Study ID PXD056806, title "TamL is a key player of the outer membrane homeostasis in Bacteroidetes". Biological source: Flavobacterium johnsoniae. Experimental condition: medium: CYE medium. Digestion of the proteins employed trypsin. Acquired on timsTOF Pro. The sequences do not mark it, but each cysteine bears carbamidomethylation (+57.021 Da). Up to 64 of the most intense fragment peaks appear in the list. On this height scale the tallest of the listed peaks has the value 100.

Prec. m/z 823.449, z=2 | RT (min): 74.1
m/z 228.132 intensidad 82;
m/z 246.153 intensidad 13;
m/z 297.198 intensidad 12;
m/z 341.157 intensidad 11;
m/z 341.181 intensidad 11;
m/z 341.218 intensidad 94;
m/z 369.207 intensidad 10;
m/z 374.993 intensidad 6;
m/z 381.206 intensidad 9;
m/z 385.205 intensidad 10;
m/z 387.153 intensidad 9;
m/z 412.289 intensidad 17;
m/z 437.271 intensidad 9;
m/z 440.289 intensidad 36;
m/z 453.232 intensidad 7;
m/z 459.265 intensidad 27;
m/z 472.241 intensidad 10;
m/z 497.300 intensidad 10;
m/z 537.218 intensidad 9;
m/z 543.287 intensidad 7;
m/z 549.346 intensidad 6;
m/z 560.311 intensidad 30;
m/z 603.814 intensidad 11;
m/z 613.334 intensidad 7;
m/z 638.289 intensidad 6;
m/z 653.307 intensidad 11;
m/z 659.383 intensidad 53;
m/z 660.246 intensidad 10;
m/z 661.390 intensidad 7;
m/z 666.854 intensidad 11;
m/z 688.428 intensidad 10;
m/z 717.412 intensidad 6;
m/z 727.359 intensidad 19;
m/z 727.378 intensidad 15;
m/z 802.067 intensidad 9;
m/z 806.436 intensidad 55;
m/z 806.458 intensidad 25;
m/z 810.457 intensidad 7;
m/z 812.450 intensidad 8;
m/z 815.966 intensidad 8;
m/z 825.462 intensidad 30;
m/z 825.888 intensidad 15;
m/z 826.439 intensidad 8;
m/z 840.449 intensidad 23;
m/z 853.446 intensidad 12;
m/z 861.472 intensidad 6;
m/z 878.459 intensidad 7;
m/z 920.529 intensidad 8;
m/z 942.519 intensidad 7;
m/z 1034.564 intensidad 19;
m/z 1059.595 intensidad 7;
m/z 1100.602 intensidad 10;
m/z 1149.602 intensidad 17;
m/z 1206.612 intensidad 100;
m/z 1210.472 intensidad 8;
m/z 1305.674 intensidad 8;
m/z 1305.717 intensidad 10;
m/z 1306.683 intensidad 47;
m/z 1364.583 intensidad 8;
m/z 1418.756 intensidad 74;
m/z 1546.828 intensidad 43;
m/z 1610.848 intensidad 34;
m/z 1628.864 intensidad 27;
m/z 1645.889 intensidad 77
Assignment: VQLVGDDLFVTNVAR [secure, 99%]
Molecular formula: C73H120N20O23 | Theoretical neutral mass: 1644.8835 Da | Explained intensity: 62% | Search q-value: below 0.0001 | Order not fixed by the main ion series: N12-V13, A14-R15
Fragment annotation:
  246.153 y2
  459.265 y4
  560.311 y5
  659.383 y6
  806.458 y7
  1034.564 y9
  1149.602 y10
  1206.612 y11
  603.814 y11(2+)
  1305.674 y12
  1418.756 y13
  1546.828 y14
  228.132 b2
  341.218 b3
  440.289 b4
  497.300 b5
  727.359 b7
  840.449 b8
  543.287 y5-NH3
  412.289 a4
  812.450 a8
  1645.889 precursor
  385.205 int LVGD
  387.153 int VGDD